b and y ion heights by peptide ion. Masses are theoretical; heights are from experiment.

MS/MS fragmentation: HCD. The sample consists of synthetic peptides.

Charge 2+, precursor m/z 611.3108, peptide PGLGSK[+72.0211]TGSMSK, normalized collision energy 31
147.1128	19 [y1]
155.0815	15 [b2]
234.1448	5 [y2]
268.1656	5 [b3]
306.6712	1 [b6++]
325.1870	1 [b4]
365.1853	3 [y3]
405.7049	1 [y7++]
412.2191	1 [b5]
429.2218	1 [b9++]
449.2209	1 [y8++]
452.2173	3 [y4]
477.7317	1 [y9++]
509.2388	4 [y5]
534.2737	1 [y10++]
538.2581	1 [b11++]
562.7844	1 [y11++]
610.2865	4 [y6]
612.3351	100 [b6]
713.3828	1 [b7]
770.4043	1 [b8]
810.4026	3 [y7]
857.4363	1 [b9]
897.4346	2 [y8]
954.4561	8 [y9]
988.4768	1 [b10]
1067.5402	2 [y10]
1075.5088	1 [b11]
1124.5616	6 [y11]

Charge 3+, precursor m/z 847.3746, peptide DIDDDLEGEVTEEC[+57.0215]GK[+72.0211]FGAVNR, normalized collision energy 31
175.1190	88 [y1]
229.1183	54 [b2]
289.1619	20 [y2]
344.1452	52 [b3]
388.2303	24 [y3]
459.1722	21 [b4]
459.2674	35 [y4]
516.2889	65 [y5]
574.1991	24 [b5]
663.3573	100 [y6]
834.3883	10 [y14++]
863.4734	13 [y7]
873.3472	5 [b8]
920.4948	67 [y8]
983.9624	3 [y17++]
1002.3898	21 [b9]
1101.4583	19 [b10]
1202.5059	8 [b11]
1209.5681	7 [y10]
1966.9175	2 [y17]

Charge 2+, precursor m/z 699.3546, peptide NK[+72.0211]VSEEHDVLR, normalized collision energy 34
175.1190	12 [y1]
288.2030	5 [y2]
315.1663	79 [b2]
320.1823	1 [y5++]
380.1796	1 [b6++]
384.7036	1 [y6++]
387.2714	16 [y3]
414.2347	17 [b3]
449.2249	1 [y7++]
492.7409	5 [y8++]
501.2667	1 [b4]
502.2984	8 [y4]
542.2751	4 [y9++]
612.2988	1 [b10++]
630.3093	1 [b5]
639.3573	19 [y5]
642.3331	4 [y10++]
759.3519	1 [b6]
768.3999	16 [y6]
896.4108	1 [b7]
897.4424	13 [y7]
984.4745	100 [y8]
1011.4378	3 [b8]
1083.5430	75 [y9]
1110.5062	1 [b9]
1223.5902	1 [b10]
1283.6591	1 [y10]

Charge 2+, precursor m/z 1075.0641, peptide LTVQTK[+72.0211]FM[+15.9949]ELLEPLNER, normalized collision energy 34
175.1190	35 [y1]
215.1390	11 [b2]
304.1616	4 [y2]
314.2074	6 [b3]
418.2045	9 [y3]
543.3137	4 [b5]
628.3413	100 [y5]
757.3839	30 [y6]
866.4655	5 [b14++]
870.4680	24 [y7]
890.4982	7 [b7]
983.5520	18 [y8]
1112.5946	17 [y9]
1259.6300	15 [y10]
1406.6985	15 [y11]
1606.8146	8 [y12]

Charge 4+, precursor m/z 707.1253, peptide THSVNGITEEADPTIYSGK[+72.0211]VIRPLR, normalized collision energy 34
175.1190	7 [y1]
239.1139	6 [b2]
326.1459	3 [b3]
355.1850	1 [b7++]
385.2558	3 [y3]
405.7089	3 [b8++]
425.2143	2 [b4]
470.2302	1 [b9++]
505.8271	1 [y8++]
524.6471	5 [y13+++]
539.2573	3 [b5]
549.3431	6 [y9++]
596.2787	15 [b6]
630.8748	21 [y10++]
687.4168	15 [y11++]
709.3628	16 [b7]
737.9407	14 [y12++]
786.4670	100 [y13++]
810.4105	6 [b8]
843.9805	16 [y14++]
879.4991	14 [y15++]
939.4531	7 [b9]
944.0204	8 [y16++]
1008.5416	4 [y17++]
1059.0656	5 [y18++]
1068.4956	4 [b10]
1097.6790	1 [y9]
1139.5327	2 [b11]
1254.5597	6 [b12]
1260.7423	2 [y10]

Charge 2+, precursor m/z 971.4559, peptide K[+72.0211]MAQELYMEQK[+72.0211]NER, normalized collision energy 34
175.1190	20 [y1]
304.1616	13 [y2]
332.1638	39 [b2]
403.2010	43 [b3]
418.2045	11 [y3]
531.2595	8 [b4]
618.3206	11 [y4]
660.3021	8 [b5]
746.3792	28 [y5]
875.4218	29 [y6]
1006.4622	63 [y7]
1169.5255	100 [y8]
1282.6096	57 [y9]
1411.6522	51 [y10]
1539.7108	24 [y11]
1610.7479	42 [y12]
1741.7883	8 [y13]

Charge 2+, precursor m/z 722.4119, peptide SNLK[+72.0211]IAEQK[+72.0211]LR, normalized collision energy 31
175.1190	40 [y1]
202.0822	76 [b2]
288.2030	8 [y2]
315.1663	41 [b3]
488.3191	13 [y3]
515.2824	32 [b4]
565.3324	14 [y8++]
616.3777	15 [y4]
621.8745	6 [y9++]
628.3665	3 [b5]
635.3561	1 [b10++]
699.4036	2 [b6]
745.4203	33 [y5]
816.4574	81 [y6]
929.5414	100 [y7]
1129.6576	28 [y8]
1242.7416	6 [y9]

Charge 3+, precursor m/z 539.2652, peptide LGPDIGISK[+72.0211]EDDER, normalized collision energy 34
171.1128	18 [b2]
175.1190	46 [y1]
617.3015	100 [y10++]
674.8150	21 [y11++]
723.3414	61 [y12++]

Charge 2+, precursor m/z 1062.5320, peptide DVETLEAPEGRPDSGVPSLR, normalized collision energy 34
175.1190	73 [y1]
215.1026	16 [b2]
288.2030	5 [y2]
344.1452	14 [b3]
445.1929	23 [b4]
472.2878	24 [y4]
558.2770	5 [b5]
570.8096	19 [y11++]
628.3777	5 [y6]
683.8573	9 [y13++]
687.3196	8 [b6]
715.4097	100 [y7]
719.3759	35 [y14++]
890.9630	5 [y17++]
927.4894	17 [y9]
1197.5746	6 [b11]
1409.6543	26 [b13]
1553.7078	5 [b15]
1652.7762	6 [b16]

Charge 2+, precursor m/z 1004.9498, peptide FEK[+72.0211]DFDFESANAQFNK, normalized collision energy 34
147.1128	58 [y1]
261.1557	67 [y2]
277.1183	62 [b2]
408.2242	85 [y3]
477.2344	100 [b3]
536.2827	47 [y4]
592.2613	32 [b4]
607.3198	72 [y5]
721.3628	60 [y6]
739.3297	14 [b5]
792.3999	37 [y7]
854.3567	23 [b6]
879.4319	96 [y8]
1008.4745	59 [y9]
1155.5430	63 [y10]
1270.5698	68 [y11]
1417.6383	28 [y12]
1532.6652	55 [y13]
1732.7812	13 [y14]